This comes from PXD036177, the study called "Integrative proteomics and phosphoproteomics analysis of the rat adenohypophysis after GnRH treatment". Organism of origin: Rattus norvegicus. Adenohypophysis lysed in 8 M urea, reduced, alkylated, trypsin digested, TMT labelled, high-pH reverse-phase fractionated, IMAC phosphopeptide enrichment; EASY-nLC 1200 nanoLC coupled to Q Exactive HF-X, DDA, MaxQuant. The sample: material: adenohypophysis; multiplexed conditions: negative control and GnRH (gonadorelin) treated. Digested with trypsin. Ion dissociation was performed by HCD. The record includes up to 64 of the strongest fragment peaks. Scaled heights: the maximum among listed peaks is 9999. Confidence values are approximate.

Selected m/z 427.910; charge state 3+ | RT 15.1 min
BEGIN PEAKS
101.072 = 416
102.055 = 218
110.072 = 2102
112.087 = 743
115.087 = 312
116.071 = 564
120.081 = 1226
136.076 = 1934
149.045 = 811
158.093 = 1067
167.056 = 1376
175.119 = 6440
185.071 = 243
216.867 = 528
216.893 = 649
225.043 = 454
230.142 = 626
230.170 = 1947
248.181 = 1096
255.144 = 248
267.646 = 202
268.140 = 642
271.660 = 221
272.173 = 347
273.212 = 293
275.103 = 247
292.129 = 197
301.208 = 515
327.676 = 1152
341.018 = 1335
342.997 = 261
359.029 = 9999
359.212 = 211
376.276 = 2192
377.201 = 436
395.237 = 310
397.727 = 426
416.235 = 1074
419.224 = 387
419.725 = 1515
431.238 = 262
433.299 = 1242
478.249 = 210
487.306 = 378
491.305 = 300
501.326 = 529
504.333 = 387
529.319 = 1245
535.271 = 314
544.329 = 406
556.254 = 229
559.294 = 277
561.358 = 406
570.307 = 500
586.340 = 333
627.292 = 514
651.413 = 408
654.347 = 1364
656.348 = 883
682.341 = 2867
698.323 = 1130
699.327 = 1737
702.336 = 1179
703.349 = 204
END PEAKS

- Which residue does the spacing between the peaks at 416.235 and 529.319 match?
  A residue mass of 113.084, that of leucine or isoleucine (L/I), matches the observed gap of 113.084.

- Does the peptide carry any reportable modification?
  Yep: a TMT 6/10/11-plex tag on the N-terminus.

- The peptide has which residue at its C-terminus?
  R = arginine.

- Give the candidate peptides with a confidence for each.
  [+229.1629]-EGIPPQQQR
Match probability: 0.99

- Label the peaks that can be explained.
  101.072 [immonium Q]; 102.055 [immonium E]; 112.087 [immonium R-NH3]; 158.093 [y1-NH3]; 175.119 [y1]; 230.170 [cleaved tag]; 359.212 [b1]; 377.201 [y6++]; 416.235 [b2]; 431.238 [y3]; 501.326 [a3]; 529.319 [b3]; 559.294 [y4]; 656.348 [y5]

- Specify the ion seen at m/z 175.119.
  The ion y1 accounts for m/z 175.119: the last residue (R), charge 1+.

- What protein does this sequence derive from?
  Ubiquitin-like protein NEDD8 (Nedd8, Q71UE8), residues 34 to 42.